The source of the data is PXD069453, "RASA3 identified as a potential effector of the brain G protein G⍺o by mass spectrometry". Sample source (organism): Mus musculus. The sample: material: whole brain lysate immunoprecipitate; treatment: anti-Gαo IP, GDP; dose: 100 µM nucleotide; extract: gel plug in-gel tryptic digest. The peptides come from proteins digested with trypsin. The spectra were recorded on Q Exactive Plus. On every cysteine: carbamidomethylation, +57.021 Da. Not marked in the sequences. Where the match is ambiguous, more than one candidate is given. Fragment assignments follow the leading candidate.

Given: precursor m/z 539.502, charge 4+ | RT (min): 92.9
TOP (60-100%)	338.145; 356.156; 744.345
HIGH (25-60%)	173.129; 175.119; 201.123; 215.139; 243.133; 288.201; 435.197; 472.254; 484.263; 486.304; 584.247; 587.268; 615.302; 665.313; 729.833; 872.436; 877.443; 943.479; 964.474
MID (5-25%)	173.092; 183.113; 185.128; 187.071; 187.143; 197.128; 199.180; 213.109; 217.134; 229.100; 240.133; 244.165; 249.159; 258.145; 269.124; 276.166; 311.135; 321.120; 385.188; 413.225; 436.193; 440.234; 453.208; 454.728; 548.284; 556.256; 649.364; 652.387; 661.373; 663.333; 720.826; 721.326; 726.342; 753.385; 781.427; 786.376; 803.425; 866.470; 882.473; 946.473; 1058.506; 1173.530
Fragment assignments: 175.119 [y1], 276.166 [y2], 413.225 [y3], 484.263 [y4], 615.302 [y5], 744.345 [y6], 872.436 [y7], 943.479 [y8], 1058.506 [y9], 1173.530 [y10], 587.268 [y10(2+)], 665.313 [y12(2+)], 729.833 [y13(2+)], 786.376 [y14(2+)], 269.124 [b3], 356.156 [b4], 453.208 [b5], 584.247 [b6], 720.826 [y13-H2O(2+)], 721.326 [y13-NH3(2+)], 338.145 [b4-H2O], 435.197 [b5-H2O], 556.256 [a6], 187.071 [int EG], 215.139 [int IE-CO], 229.100 [int PM], 240.133 [int KE-H2O], 243.133 [int IE], 258.145 [int KE]
Sequence: (+26.02)-QGGSPMIEGVDDAKEMAHTR
Conf.: high, 90%
PTMs: an acetaldehyde adduct on the N-terminus
Calculated mass: 2153.9834 Da
Intensity explained: 59%
Backbone bonds with an ion: 16 of 19
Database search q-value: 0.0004
From protein: Unconventional myosin-Va (Myo5a, Q99104)
Species: Mus musculus
Precursor neutral mass: 2153.979 Da
Order not shown by the fragments: Q1-G3, G9-V10